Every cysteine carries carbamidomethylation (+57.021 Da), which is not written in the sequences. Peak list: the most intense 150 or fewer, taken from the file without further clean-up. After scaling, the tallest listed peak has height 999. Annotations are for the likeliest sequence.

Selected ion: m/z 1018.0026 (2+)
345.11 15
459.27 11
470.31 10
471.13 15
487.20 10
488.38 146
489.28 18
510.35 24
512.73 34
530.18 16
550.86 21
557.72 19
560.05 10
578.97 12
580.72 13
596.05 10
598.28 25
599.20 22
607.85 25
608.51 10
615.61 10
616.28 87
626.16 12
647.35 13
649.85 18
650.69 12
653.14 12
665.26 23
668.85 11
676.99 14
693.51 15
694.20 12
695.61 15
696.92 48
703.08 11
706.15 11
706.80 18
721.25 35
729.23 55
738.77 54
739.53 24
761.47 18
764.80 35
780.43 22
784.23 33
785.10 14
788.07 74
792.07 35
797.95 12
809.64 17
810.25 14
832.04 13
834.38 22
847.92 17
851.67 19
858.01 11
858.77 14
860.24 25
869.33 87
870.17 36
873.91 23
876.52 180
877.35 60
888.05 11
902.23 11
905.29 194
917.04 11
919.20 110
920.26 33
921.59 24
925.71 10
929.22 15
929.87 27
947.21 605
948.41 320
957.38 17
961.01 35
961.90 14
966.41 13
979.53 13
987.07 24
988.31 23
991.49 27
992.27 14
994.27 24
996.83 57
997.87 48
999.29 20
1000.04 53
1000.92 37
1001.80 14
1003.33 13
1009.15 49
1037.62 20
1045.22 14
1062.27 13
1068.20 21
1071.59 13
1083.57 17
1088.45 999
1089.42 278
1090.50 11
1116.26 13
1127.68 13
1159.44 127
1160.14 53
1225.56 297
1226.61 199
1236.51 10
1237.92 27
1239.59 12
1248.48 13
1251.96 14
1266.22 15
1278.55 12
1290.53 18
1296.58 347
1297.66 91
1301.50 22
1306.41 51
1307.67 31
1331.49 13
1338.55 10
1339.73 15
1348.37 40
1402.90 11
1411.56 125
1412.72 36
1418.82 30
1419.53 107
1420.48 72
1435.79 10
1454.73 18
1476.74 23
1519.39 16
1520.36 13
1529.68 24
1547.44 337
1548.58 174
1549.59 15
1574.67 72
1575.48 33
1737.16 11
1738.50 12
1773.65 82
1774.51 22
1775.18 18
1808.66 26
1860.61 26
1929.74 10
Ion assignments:
488.38 → y4
616.28 → y5
729.23 → y6
876.52 → y7
991.49 → y8
1088.45 → y9
1225.56 → y10
1296.58 → y11
1411.56 → y12
1574.67 → y13
869.33 → y14^2+
1808.66 → y15
905.29 → y15^2+
947.21 → b8
1159.44 → b10
1306.41 → b11
1419.53 → b12
1547.44 → b13
1773.65 → b15
1860.61 → b16
598.28 → y5-18
721.25 → b6-18
1529.68 → b13-18
1009.15 → parent-18^2+
489.28 → y4 M+1
877.35 → y7 M+1
948.41 → b8 M+1
1089.42 → y9 M+1
1226.61 → y10 M+1
1297.66 → y11 M+1
1412.72 → y12 M+1
1420.48 → b12 M+1
1548.58 → b13 M+1
1575.48 → y13 M+1
1774.51 → b15 M+1
Interpretation: LLAYYDAHPDFIQPESR
P(correct): 99%
Elemental formula: C94H135N23O28
Calculated mass: 2033.9847 Da
Bonds covered: 14 of 16
Precursor neutral mass: 2033.991 Da
Order not fixed by the main ion series: P14-E15

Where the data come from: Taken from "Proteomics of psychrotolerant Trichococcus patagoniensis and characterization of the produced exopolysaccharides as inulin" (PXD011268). This sample is of Trichococcus patagoniensis origin. The study examines cold adaptation in the psychrotolerant bacterium Trichococcus patagoniensis, which grows best at 30 °C but can grow below 0 °C and produces exopolysaccharide in the cold. Proteomes of cells grown at 0 °C and 30 °C were compared in quadruplicate cultures. Each sample was split into 4 gel slices, and the exopolysaccharide was characterised. Sample details: strain: DSM 18806T; material: cells; treatment: growth at 30 °C; extract: French press lysate, in-gel tryptic digest; fraction: gel slice a. The digestion used trypsin. Tandem mass spectra were obtained on LTQ Orbitrap by means of CID fragmentation. Fragment tolerance: 0.5 m/z.